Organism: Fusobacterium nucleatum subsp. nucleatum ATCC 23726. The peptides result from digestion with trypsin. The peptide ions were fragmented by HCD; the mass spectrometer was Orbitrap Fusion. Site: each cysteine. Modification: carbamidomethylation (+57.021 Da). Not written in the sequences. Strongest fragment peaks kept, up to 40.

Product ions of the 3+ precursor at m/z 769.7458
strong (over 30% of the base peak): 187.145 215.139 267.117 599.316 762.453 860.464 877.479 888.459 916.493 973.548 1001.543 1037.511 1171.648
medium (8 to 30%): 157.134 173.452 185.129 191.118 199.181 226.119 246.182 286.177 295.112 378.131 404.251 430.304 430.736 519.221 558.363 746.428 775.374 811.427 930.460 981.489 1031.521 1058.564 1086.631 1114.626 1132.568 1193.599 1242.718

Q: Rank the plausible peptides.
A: AFLDRDGLILGVCN[+0.9840]GFQALVK, high, 98%

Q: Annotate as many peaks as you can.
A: 157.134: int. AL-28, 185.129: int. AL, 191.118: a2, 246.182: y2, 430.304: y4, 558.363: y5, 762.453: y7, 775.374: b7, 860.464: a8, 877.479: y8, 888.459: b8, 930.460: b17-18(2+), 973.548: a9, 1001.543: b9, 1031.521: b19(2+), 1037.511: y9, 1086.631: a10, 1114.626: b10, 1171.648: b11, 1193.599: y11

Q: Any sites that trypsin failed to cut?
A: 1, C-terminal to R5.

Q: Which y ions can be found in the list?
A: y2, y4, y5, y7, y8, y9 and y11.

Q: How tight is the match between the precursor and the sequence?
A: The m/z calculates to 769.7437, so the error is +2.7 ppm.